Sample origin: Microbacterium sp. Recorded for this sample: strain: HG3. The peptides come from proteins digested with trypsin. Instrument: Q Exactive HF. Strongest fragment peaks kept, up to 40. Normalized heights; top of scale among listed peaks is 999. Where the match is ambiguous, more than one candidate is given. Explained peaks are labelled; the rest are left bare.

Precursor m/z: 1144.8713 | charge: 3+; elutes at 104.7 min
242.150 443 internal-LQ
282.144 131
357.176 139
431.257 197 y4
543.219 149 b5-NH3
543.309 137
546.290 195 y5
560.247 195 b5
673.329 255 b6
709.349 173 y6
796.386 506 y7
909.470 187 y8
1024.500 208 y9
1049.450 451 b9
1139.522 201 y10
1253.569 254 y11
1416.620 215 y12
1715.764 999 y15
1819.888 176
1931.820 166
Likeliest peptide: INMSNLC[Carbamidomethyl]SEILQVNTPTTYNDDLSYDNIGK
Posterior probability: 90%
Other candidates: none
Modified residues: carbamidomethylation on C7; Molecular formula: C145H230N38O54S2